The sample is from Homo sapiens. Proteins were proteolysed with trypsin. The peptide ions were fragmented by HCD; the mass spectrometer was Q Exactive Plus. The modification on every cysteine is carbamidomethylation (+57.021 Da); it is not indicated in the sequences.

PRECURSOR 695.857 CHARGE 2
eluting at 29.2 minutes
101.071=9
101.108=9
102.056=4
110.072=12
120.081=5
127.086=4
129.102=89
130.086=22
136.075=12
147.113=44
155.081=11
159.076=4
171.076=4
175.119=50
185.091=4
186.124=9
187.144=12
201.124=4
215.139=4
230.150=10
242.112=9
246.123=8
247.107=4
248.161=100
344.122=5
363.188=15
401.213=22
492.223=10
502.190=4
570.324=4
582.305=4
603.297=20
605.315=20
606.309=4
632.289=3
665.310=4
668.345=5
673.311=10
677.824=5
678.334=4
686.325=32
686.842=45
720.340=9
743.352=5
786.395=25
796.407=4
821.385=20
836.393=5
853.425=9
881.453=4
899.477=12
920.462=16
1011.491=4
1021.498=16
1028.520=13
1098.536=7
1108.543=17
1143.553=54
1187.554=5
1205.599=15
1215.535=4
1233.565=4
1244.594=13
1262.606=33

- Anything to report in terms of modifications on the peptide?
  No, none.

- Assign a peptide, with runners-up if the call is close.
  - KGPSTVTDLEDTK (99%)

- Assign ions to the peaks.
  y2+ 248.16 | y1-H2O+ 129.10 | b11+ 1143.55 | p-H2O++ 686.84 | y1+ 147.11 | y12+ 1262.61 | b8+ 786.40 | y1-NH3+ 130.09 | y11++ 603.30 | y5+ 605.32 | y7+ 821.39 | y10+ 1108.54 | y8+ 920.46 | y9+ 1021.50 | y3+ 363.19 | y11+ 1205.60 | b12+ 1244.59 | b10+ 1028.52 | b9+ 899.48 | internal GP 155.08 | y2-H2O+ 230.15 | y4+ 492.22 | y6+ 720.34 | a1+ 101.11 | b2+ 186.12 | internal GPS 242.11 | b10-NH3+ 1011.49 | b6+ 570.32 | internal GP-CO 127.09 | internal PS 185.09 | internal TV 201.12 | immonium E 102.06

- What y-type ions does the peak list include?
  y1, y2, y3, y4, y5, y6, y7, y8, y9, y10, y11 and y12.